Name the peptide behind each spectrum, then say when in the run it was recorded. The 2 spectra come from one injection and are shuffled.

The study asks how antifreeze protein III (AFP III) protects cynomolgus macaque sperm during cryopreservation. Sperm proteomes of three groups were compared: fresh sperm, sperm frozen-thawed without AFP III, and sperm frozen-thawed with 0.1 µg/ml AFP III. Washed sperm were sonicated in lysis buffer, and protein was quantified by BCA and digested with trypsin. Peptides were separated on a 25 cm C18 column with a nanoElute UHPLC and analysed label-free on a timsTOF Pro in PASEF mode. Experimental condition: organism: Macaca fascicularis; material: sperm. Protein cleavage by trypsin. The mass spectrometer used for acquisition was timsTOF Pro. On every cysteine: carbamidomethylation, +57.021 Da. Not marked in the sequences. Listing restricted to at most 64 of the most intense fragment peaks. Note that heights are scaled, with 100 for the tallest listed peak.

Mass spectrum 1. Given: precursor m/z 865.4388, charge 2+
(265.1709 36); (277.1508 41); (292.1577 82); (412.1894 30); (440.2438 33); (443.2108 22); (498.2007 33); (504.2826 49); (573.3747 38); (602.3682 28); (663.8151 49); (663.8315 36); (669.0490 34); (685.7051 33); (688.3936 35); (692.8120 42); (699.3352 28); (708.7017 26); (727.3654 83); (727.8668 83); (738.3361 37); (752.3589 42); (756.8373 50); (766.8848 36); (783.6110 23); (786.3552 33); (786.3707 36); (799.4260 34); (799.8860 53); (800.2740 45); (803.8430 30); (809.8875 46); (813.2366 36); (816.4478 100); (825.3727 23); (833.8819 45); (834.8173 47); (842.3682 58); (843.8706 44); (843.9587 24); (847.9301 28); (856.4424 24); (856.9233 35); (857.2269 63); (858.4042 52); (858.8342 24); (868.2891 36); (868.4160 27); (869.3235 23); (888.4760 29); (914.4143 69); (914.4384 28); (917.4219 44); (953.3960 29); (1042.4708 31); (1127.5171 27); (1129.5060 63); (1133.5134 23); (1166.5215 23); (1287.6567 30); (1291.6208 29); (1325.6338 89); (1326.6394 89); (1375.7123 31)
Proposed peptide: IYKPVSQAGSQQSSHL [0.99]
Peak assignments: 277.1508 is b2+ | 443.2108 is y4+ | 688.3936 is b6+ | 699.3352 is y6+ | 727.3654 is y14++ | 727.8668 is y14++ isotope | 786.3707 is y7+ | 799.4260 is b7-NH3+ | 799.8860 is b15++ | 816.4478 is b7+ | 825.3727 is y8-H2O+ | 856.4424 is precursor-H2O++ | 856.9233 is precursor-NH3++ | 914.4384 is y9+ | 1042.4708 is y10+ | 1129.5060 is y11+ | 1287.6567 is b12+ | 1325.6338 is y13+ | 1326.6394 is y13+ isotope
RT: 9.8 min

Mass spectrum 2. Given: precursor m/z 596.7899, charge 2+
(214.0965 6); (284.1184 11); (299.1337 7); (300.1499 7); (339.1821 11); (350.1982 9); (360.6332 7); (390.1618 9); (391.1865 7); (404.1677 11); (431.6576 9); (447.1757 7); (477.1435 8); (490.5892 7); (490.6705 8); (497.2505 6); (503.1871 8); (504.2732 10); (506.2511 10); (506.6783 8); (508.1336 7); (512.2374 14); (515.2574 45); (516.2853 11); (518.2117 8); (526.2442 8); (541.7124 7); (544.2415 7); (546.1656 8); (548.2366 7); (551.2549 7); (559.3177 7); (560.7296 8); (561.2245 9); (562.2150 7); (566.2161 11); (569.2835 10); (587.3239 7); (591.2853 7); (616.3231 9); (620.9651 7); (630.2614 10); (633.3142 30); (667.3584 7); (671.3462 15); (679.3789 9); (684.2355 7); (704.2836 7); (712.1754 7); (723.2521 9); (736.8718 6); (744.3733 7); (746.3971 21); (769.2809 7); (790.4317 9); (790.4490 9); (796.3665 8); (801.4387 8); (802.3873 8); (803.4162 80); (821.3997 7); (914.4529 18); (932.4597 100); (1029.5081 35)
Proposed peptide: YPEGLELSER [0.99]
Peak assignments: 284.1184 is int(PEG) | 300.1499 is int(EGL) | 390.1618 is b3+ | 391.1865 is y3+ | 504.2732 is y4+ | 506.2511 is y9-H2O++ | 515.2574 is y9++ | 526.2442 is int(PEGLE) | 633.3142 is y5+ | 746.3971 is y6+ | 802.3873 is b7+ | 803.4162 is y7+ | 914.4529 is y8-H2O+ | 932.4597 is y8+ | 1029.5081 is y9+
RT: 45.8 min